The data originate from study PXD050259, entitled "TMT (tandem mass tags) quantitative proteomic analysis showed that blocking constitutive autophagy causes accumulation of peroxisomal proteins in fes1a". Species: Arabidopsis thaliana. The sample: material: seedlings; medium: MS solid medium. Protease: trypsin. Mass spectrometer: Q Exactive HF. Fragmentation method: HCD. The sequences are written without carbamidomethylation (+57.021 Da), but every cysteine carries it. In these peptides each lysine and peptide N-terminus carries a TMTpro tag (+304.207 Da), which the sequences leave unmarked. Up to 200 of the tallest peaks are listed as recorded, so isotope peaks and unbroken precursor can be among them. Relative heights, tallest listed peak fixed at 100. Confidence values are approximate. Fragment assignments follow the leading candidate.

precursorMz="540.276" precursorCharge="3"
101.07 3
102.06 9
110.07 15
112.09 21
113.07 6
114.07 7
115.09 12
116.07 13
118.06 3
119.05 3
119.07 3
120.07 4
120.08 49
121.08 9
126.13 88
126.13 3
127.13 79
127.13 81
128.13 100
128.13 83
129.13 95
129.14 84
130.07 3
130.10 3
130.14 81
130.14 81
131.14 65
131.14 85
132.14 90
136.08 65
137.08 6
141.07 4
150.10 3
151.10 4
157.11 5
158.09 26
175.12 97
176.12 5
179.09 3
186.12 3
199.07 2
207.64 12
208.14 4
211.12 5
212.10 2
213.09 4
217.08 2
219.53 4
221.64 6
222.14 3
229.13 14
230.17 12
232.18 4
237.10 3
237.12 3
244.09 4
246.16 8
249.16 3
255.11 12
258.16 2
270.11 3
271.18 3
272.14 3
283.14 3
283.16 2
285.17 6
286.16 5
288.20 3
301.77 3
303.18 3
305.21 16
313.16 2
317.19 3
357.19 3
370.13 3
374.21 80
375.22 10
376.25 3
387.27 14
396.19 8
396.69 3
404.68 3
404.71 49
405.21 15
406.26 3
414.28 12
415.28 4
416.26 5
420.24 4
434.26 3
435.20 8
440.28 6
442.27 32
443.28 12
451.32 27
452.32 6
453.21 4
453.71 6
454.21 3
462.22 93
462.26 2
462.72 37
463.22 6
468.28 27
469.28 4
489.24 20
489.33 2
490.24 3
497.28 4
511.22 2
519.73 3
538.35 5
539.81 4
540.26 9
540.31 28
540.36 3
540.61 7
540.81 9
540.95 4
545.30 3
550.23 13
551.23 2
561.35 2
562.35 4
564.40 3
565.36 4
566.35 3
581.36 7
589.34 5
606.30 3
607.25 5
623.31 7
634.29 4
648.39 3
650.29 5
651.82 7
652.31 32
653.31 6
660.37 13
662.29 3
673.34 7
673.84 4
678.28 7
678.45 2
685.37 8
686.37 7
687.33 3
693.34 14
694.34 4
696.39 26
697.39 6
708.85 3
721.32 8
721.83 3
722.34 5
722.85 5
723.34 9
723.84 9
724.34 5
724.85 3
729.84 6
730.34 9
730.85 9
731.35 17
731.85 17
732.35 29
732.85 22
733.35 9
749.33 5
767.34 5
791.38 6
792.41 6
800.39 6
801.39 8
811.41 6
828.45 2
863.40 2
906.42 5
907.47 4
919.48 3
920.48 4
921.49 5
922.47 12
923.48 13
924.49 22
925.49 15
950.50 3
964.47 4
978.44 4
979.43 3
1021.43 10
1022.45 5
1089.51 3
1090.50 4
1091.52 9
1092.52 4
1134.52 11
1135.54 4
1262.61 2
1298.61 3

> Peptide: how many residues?
11 residues long.

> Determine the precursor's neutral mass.
A neutral mass of 1617.806 Da follows from (m/z − 1.00728) × 3.

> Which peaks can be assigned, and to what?
m/z 175.12: y1 +R
m/z 246.16: y2 +A
m/z 317.19: y3 +A
m/z 374.21: y4 +G
m/z 489.24: y5 +D
m/z 652.31: y6 +Y
m/z 404.71: y7²⁺ +R
m/z 462.22: y8²⁺ +D
m/z 519.73: y9²⁺ +D
m/z 468.28: b1 +Y
m/z 581.36: b2 +I
m/z 696.39: b3 +D
m/z 811.41: b4 +D
m/z 623.31: b7²⁺ +RYD
m/z 651.82: b8²⁺ +G
m/z 687.33: b9²⁺ +A
m/z 157.11: y1-H2O
m/z 158.09: y1-NH3
m/z 229.13: y2-NH3
m/z 357.19: y4-NH3
m/z 634.29: y6-H2O
m/z 791.38: y7-NH3
m/z 396.19: y7-NH3²⁺
m/z 453.21: y8-H2O²⁺
m/z 453.71: y8-NH3²⁺
m/z 1021.43: y9-NH3
m/z 511.22: y9-NH3²⁺
m/z 1134.52: y10-NH3
m/z 950.50: b5-NH3
m/z 440.28: a1
m/z 244.09: DGA internal
m/z 272.14: DR internal
m/z 435.20: DRY internal
m/z 550.23: DDRY internal
m/z 112.09: imm R-NH3
m/z 136.08: imm Y
m/z 305.21: cleaved tag
m/z 126.13: reporter ion
m/z 126.13: reporter ion
m/z 127.13: reporter ion
m/z 127.13: reporter ion
m/z 128.13: reporter ion
m/z 128.13: reporter ion
m/z 129.13: reporter ion
m/z 129.14: reporter ion
m/z 130.14: reporter ion
m/z 130.14: reporter ion
m/z 131.14: reporter ion
m/z 131.14: reporter ion
m/z 132.14: reporter ion
m/z 137.08: imm Y+i
m/z 176.12: y1+i
m/z 375.22: y4+i
m/z 396.69: y7-NH3²⁺+i
m/z 405.21: y7²⁺+i
m/z 454.21: y8-NH3²⁺+i
m/z 462.72: y8²⁺+i
m/z 463.22: y8²⁺+2i
m/z 469.28: b1+i
m/z 490.24: y5+i
m/z 551.23: DDRY internal+i
m/z 653.31: y6+i
m/z 697.39: b3+i

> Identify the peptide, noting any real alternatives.
YIDDRYDGAAR
Match confidence: 0.99